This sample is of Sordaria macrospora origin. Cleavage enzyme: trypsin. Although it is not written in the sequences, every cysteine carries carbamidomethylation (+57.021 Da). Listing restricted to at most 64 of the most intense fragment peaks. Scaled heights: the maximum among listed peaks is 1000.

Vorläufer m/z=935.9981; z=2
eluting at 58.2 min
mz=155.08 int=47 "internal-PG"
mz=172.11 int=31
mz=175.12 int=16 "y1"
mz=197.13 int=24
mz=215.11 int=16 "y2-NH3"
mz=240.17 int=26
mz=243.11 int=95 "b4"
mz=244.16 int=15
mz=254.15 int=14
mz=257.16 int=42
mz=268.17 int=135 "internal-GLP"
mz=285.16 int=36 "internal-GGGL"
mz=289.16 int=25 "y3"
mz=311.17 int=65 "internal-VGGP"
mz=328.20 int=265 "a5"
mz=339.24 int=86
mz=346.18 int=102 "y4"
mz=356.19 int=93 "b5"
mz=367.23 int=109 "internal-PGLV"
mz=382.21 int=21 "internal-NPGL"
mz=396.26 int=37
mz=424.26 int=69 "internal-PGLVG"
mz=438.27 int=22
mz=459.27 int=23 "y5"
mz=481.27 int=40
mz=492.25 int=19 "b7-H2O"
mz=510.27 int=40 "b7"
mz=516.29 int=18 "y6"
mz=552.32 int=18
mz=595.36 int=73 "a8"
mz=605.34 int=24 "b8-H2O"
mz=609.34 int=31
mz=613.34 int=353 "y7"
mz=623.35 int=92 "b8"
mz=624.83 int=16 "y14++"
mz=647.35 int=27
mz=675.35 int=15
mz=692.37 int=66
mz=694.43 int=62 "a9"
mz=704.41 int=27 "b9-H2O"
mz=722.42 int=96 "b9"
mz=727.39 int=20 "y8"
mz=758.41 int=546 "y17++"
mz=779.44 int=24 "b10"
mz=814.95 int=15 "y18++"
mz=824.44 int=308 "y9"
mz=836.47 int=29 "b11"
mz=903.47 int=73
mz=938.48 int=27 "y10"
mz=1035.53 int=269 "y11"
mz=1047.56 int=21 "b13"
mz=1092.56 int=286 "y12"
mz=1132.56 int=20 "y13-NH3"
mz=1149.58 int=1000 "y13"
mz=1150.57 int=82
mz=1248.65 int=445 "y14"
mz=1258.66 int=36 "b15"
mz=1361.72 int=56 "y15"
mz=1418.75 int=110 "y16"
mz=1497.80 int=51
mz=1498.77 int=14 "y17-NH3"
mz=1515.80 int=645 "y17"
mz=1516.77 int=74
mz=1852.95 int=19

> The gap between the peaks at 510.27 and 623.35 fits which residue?
gap=113.08; residue=leucine or isoleucine (L/I); residue mass=113.08

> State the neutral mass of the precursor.
1869.982 Da, i.e. (m/z − 1.00728) × 2.

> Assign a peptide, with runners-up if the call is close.
* AGGGLPGLVGGPNPNPGLGGGR (prob. 0.99)

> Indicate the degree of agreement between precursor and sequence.
The error is +0.4 ppm, given a calculated m/z of 935.9977.